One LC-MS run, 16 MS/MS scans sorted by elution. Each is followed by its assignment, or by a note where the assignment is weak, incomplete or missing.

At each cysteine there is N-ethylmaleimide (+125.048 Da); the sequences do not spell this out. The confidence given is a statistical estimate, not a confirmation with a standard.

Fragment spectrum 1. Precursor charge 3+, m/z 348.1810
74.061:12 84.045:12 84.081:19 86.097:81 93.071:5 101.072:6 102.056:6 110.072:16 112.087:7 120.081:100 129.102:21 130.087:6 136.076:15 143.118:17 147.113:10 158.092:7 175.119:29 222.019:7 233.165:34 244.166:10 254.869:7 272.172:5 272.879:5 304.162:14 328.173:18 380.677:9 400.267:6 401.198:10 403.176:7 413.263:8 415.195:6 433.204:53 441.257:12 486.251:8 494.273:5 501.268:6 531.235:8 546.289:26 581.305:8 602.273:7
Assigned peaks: no assignments
Candidates, best first: no peptide assigned
Precursor neutral mass: 1041.521 Da

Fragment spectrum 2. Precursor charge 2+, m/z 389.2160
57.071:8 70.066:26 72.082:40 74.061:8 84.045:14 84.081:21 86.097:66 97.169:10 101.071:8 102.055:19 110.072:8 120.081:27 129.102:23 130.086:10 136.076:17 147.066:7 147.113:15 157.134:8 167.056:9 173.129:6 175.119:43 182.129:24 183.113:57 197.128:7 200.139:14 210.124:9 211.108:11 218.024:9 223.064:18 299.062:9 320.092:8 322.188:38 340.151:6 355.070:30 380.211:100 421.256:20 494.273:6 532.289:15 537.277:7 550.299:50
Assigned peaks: no assignments
Candidates, best first: unassigned
Precursor neutral mass: 776.417 Da

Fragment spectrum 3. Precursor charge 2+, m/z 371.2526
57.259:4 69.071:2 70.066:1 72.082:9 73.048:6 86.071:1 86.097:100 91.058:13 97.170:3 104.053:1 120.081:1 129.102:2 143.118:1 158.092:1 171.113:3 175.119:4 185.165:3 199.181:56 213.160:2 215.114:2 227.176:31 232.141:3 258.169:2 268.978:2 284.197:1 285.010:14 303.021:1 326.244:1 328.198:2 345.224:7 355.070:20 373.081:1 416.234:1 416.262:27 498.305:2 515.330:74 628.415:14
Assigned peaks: 175.119 is y1+, 232.141 is y2+, 345.224 is y3+, 416.262 is y4+, 515.330 is y5+, 258.169 is y5++, 628.415 is y6+, 227.176 is b2+, 326.244 is b3+, 158.092 is y1-NH3+, 215.114 is y2-NH3+, 328.198 is y3-NH3+, 498.305 is y5-NH3+, 199.181 is a2+, 143.118 is VA-CO internal, 171.113 is VA internal, 185.165 is LV-CO internal, 213.160 is LV internal, 284.197 is LVA internal, 72.082 is imm. V, 86.097 is imm. L/I
Candidates, best first: {"ILVAIGR": "95%"}
Molecular formula: C34H64N10O8
Monoisotopic mass: 740.4909 Da
Explained intensity: 82%
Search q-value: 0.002
Precursor neutral mass: 740.491 Da

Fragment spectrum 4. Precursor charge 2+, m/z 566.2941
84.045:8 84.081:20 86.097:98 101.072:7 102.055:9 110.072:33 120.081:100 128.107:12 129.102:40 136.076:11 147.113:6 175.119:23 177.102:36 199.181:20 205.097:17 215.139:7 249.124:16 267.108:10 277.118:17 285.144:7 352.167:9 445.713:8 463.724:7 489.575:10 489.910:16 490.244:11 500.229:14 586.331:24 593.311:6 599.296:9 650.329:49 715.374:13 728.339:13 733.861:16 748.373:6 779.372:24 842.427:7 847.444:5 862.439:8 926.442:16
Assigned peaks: no assignments
Candidates, best first: no reliable match
Precursor neutral mass: 1130.574 Da
A peptide near this m/z would explain some peaks: GFFEGAM[Oxidation]VTR, 2+, precursor 565.77. Ions: 175.119 is y1+, 205.097 is b2+, 352.167 is b3+, 593.311 is y5+, 650.329 is y6+, 779.372 is y7+, 926.442 is y8+

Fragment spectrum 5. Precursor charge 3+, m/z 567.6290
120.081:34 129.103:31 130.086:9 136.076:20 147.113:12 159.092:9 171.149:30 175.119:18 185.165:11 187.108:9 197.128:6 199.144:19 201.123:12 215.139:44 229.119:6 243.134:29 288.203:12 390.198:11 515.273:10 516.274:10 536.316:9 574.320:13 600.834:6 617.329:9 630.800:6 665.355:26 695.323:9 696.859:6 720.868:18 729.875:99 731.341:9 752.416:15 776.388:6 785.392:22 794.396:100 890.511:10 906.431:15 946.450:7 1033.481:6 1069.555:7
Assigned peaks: 147.113 is y1+, 390.198 is y4+, 574.320 is y6+, 536.316 is y10++, 600.834 is y11++, 665.355 is y12++, 729.875 is y13++, 794.396 is y14++, 243.134 is b2+, 129.103 is y1-H2O+, 130.086 is y1-NH3+, 720.868 is y13-H2O++, 785.392 is y14-H2O++, 215.139 is a2+
Candidates, best first: {"IEEEEERVLALGGEK": "99%"}
Molecular formula: C72H121N19O28
Monoisotopic mass: 1699.8628 Da
Explained intensity: 58%
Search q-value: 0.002
Precursor neutral mass: 1699.865 Da

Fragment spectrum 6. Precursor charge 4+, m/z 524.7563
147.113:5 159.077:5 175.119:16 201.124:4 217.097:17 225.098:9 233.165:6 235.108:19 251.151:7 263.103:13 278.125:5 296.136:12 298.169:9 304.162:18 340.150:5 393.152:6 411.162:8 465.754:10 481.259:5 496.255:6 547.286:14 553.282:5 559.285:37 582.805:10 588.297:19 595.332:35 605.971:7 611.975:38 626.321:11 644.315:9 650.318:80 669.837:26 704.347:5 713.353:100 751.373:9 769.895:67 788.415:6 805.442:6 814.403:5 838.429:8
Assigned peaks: no assignments
Candidates, best first: no confident match
Precursor neutral mass: 2094.996 Da

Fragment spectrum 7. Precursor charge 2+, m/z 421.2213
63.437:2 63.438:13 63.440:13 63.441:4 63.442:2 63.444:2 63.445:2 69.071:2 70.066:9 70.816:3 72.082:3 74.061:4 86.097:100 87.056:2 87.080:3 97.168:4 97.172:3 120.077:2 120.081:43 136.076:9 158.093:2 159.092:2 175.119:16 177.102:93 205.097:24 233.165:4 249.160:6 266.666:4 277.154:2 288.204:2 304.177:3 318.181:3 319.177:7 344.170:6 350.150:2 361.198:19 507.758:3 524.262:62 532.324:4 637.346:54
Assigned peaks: no assignments
Candidates, best first: no confident match
Precursor neutral mass: 840.428 Da

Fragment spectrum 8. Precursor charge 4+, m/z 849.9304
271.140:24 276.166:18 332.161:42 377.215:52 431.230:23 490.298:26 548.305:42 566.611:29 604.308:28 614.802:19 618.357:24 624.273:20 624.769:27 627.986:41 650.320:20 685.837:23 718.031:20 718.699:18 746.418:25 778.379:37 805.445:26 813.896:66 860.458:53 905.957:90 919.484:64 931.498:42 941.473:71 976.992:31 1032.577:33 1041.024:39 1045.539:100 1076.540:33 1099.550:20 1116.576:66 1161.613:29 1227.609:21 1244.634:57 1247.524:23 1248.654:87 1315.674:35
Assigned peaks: no assignments
Candidates, best first: unknown
Precursor neutral mass: 3395.692 Da

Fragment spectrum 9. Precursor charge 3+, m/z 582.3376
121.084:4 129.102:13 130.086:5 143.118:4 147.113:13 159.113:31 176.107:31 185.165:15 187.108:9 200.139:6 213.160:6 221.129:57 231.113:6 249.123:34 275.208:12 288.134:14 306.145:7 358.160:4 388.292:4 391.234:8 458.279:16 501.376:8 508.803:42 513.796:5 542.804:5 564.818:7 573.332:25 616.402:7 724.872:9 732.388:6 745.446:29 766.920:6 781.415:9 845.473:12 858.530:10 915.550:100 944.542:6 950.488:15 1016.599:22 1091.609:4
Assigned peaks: no assignments
Candidates, best first: unidentified
Precursor neutral mass: 1743.991 Da
A peptide near this m/z would explain some peaks: FTGLEDLLKK, 2+, precursor 582.34. Ions: 147.113 is y1+, 249.123 is b2+, 275.208 is y2+, 306.145 is b3+, 388.292 is y3+, 501.376 is y4+, 616.402 is y5+, 745.446 is y6+, 858.530 is y7+, 915.550 is y8+, 1016.599 is y9+

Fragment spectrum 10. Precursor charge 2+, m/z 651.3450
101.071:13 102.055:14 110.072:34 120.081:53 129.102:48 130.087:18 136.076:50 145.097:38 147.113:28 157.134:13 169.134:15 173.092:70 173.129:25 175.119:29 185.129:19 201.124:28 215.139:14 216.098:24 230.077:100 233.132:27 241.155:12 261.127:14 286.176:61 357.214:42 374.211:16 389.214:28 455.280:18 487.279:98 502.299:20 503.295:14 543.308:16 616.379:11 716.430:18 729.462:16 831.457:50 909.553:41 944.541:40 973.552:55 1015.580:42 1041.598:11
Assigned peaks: 175.119 is y1+, 503.295 is y4+, 616.379 is y5+, 729.462 is y6+, 973.552 is y8+, 487.279 is y8++, 230.077 is b2+, 909.553 is y8-CH4SO+, 455.280 is y8-CH4SO++, 374.211 is M[Oxidation]IL internal
Candidates, best first: {"DNVPM[Oxidation]ILNTIR": "85%"}
Molecular formula: C55H96N16O18S
Monoisotopic mass: 1300.6809 Da
Explained intensity: 31%
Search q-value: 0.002
Precursor neutral mass: 1300.675 Da

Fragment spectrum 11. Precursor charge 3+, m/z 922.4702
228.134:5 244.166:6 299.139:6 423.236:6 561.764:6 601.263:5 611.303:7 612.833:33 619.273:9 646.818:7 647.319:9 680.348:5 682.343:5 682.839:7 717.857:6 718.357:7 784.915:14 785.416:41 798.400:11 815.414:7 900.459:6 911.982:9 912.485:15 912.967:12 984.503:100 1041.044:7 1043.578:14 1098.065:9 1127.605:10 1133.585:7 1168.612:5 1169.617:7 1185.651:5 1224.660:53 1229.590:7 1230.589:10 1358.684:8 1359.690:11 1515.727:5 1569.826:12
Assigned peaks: 900.459 is y15++, 984.503 is y17++, 1041.044 is y18++, 1098.065 is y19++, 1133.585 is y20++, 798.400 is b8+
Candidates, best first: {"AVAEEANIPAPPNLLPPRDYDEAFR": "60%"}
Precursor neutral mass: 2764.389 Da

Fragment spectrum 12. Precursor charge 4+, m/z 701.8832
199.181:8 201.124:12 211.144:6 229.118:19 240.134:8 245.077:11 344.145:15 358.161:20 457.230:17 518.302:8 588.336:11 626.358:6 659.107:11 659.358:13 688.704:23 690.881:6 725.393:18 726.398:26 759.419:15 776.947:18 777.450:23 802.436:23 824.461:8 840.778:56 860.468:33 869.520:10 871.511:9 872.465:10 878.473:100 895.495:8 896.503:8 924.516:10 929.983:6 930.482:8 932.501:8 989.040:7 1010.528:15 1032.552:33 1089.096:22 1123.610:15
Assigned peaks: no assignments
Candidates, best first: unidentified
Precursor neutral mass: 2803.504 Da

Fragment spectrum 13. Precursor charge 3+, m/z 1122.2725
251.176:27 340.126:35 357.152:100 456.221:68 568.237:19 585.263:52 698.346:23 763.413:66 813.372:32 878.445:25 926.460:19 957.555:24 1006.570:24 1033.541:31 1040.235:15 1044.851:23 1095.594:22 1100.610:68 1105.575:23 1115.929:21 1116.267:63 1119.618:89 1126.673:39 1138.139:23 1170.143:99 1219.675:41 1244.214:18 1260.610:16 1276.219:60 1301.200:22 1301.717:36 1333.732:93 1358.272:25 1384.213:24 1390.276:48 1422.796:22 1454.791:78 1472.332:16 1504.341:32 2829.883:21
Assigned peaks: no assignments
Candidates, best first: no peptide assigned
Precursor neutral mass: 3363.796 Da

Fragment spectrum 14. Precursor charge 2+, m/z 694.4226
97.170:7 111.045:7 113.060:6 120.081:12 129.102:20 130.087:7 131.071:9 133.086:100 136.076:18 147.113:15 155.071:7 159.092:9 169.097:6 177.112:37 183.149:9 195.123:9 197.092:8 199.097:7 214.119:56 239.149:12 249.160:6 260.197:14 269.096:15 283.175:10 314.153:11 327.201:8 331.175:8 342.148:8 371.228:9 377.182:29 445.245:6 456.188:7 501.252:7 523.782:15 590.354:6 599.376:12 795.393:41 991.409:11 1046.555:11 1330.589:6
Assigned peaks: no assignments
Candidates, best first: unidentified
Precursor neutral mass: 1386.831 Da

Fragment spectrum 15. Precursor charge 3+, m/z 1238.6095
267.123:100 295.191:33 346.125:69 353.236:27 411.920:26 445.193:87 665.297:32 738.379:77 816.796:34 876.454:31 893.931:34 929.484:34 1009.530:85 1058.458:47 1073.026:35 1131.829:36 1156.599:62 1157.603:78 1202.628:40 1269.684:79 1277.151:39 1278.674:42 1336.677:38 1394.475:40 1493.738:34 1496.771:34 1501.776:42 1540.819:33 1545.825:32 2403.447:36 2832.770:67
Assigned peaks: no assignments
Candidates, best first: no reliable match
Precursor neutral mass: 3712.807 Da

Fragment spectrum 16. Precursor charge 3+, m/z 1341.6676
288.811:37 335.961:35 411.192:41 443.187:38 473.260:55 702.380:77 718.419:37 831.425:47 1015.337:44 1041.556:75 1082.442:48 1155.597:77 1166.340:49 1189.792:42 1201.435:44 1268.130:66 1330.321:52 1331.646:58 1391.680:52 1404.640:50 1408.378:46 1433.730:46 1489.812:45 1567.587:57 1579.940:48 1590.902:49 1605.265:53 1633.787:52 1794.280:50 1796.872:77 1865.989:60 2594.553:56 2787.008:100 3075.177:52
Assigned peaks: no assignments
Candidates, best first: not identified
Precursor neutral mass: 4021.981 Da

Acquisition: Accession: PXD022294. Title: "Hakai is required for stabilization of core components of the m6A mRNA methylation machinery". The analysed material came from Drosophila melanogaster. Sample conditions: strain: S2R+; material: cells; genotype: control knockdown (lacZ dsRNA). enzyme=trypsin. Measured on Q Exactive Plus (HCD).